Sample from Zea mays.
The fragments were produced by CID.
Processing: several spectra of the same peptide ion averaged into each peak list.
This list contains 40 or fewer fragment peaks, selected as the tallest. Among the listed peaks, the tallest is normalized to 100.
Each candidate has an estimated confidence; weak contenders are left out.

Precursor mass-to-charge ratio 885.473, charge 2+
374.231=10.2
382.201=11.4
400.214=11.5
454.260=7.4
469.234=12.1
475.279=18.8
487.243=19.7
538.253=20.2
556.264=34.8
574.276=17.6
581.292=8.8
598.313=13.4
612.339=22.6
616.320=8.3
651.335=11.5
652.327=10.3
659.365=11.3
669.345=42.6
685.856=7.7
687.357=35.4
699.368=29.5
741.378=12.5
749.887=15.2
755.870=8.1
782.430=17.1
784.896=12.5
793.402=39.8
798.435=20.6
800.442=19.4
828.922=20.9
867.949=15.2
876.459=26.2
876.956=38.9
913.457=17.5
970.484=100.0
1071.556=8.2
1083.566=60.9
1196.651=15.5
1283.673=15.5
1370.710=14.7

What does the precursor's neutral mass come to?
1768.931 Da, obtained as 2 × (m/z − 1.00728).

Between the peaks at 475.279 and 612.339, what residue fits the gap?
The peaks are 137.060 apart, matching histidine (H) with residue mass 137.059.

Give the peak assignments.
970.484 (y(9)), 1083.566 (y(10)), 669.345 (b(7)-18), 793.402 (y(15)^2), 876.956 (precursor-17^2), 687.357 (b(7)), 556.264 (b(6)-18), 699.368 (y(6)), 876.459 (precursor-18^2), 612.339 (y(5)), 828.922 (y(16)^2), 798.435 (y(7)), 487.243 (b(5)), 800.442 (b(8)), 475.279 (y(4)), 574.276 (b(6)), 913.457 (y(8)), 782.430 (b(8)-18), 1283.673 (y(12)), 1196.651 (y(11)), 749.887 (y(14)^2), 1370.710 (y(13)), 784.896 (y(15)-17^2), 741.378 (y(14)-17^2), 469.234 (b(5)-18), 400.214 (b(4)), 382.201 (b(4)-18), 659.365 (a(7)), 374.231 (y(3)), 1071.556 (b(11)), 755.870 (b(15)^2), 685.856 (y(13)^2)

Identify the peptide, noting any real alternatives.
IASQSSILGDVSHTNLK (secure)

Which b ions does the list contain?
b4, b5, b6, b7, b8, b11 and b15.